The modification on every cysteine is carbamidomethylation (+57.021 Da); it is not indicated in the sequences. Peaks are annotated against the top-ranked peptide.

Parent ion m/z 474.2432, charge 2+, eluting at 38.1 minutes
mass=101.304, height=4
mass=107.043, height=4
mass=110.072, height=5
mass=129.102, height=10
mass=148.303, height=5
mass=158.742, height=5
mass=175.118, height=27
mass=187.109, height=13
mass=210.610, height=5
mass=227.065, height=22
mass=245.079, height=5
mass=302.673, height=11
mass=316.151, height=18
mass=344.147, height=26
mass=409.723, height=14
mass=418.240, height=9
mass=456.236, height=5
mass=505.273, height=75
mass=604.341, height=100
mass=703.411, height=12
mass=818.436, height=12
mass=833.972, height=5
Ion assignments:
ion	m/z
y1	175.12
y3	418.24
y4	505.27
y5	604.34
y5(2+)	302.67
y6	703.41
y7	818.44
y7(2+)	409.72
b2	245.08
b3	344.15
b2-H2O	227.07
a3	316.15
int. VS	187.11
Match: [+42.0106]-SDVVSKDR [99%]
Mods: acetylation on the N-terminus
Molecular formula: C38H66N12O16
Calculated monoisotopic mass: 946.4720 Da
Share of listed intensity explained: 88%
Cleavages seen: 6 of 7
Taxon: Saccharomyces cerevisiae
Neutral mass: 946.472 Da
Residues the ladder does not order: K6-D7

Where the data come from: Species of origin: Saccharomyces cerevisiae. Conditions of this sample: material: mitochondria. For digestion, trypsin was used. Run on Orbitrap Exploris 480.